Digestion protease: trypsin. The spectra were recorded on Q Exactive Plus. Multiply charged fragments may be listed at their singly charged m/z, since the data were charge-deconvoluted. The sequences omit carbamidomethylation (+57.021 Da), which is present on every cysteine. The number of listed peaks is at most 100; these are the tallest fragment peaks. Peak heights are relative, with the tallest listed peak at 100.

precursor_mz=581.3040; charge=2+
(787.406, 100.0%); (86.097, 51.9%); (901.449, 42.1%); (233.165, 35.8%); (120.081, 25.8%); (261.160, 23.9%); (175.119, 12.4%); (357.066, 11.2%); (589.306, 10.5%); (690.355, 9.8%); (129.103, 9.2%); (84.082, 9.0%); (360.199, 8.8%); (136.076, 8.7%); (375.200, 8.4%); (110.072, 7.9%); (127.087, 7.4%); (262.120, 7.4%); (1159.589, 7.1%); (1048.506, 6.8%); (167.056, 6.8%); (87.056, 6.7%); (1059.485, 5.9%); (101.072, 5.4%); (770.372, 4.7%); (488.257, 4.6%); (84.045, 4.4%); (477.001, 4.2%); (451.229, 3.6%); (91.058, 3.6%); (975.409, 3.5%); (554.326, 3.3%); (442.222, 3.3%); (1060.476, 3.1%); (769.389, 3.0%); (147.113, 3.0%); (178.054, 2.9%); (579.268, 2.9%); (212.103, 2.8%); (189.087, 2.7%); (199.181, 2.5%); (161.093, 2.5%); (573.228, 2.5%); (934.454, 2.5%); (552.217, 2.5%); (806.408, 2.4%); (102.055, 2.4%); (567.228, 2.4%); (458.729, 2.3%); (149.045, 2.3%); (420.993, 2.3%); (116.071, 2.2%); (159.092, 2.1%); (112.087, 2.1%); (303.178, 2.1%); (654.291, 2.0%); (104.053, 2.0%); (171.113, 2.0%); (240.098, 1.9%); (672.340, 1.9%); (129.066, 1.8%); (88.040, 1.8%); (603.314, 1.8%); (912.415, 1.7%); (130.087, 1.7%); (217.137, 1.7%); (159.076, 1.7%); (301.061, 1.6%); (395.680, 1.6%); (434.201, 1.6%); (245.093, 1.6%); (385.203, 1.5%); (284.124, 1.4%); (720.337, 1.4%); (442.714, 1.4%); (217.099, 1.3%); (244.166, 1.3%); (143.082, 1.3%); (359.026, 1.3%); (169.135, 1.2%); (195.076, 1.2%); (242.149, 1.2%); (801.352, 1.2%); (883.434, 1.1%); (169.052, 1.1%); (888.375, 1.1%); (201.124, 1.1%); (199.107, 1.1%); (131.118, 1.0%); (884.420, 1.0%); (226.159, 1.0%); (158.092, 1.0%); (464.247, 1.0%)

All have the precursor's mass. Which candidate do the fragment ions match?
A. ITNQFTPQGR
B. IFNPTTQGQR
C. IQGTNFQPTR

It's B: IFNPTTQGQR.

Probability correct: 99%
Labelled peaks: 175.119 [y1], 303.178 [y2], 360.199 [y3], 488.257 [y4], 589.306 [y5], 690.355 [y6], 787.406 [y7], 901.449 [y8], 451.229 [y8++], 261.160 [b2], 375.200 [b3], 158.092 [y1-NH3], 672.340 [y6-H2O], 769.389 [y7-H2O], 385.203 [y7-H2O++], 883.434 [y8-H2O], 884.420 [y8-NH3], 442.222 [y8-H2O++], 442.714 [y8-NH3++], 233.165 [a2], 171.113 [int PT-CO], 199.107 [int PT], 212.103 [int NP], 262.120 [int FN], 84.045 [imm Q-NH3], 86.097 [imm L/I], 87.056 [imm N], 101.072 [imm Q], 112.087 [imm R-NH3], 120.081 [imm F]